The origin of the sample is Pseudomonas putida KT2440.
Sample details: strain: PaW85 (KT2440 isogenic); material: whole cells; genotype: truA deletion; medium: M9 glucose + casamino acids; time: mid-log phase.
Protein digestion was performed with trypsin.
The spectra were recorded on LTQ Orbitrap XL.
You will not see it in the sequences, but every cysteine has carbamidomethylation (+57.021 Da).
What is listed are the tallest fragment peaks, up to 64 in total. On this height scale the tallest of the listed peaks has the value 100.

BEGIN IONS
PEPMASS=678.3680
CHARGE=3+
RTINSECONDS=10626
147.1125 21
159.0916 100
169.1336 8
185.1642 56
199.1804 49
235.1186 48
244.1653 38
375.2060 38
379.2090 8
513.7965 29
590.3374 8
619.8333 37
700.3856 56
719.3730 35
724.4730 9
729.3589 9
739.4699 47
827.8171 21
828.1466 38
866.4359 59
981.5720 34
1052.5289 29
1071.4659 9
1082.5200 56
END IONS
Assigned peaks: 147.1125 [y1 +K] | 375.2060 [y3 +PM] | 590.3374 [y5 +SK] | 719.3730 [y6 +E] | 866.4359 [y7 +F] | 1052.5289 [y8 +W] | 724.4730 [b7] | 981.5720 [b9 +EQ] | 159.0916 [Imm-W]
Proposed peptides:
#1 KLANLLAEQWFESKPMK (confidence 90%)
PTMs: none
Mass error: +0.3 ppm
Explained intensity: 40%
Organism: Pseudomonas putida
Measured neutral mass: 2032.082 Da
Residues the ladder does not order: K1-A7, E8-Q9, S13-K14, P15-M16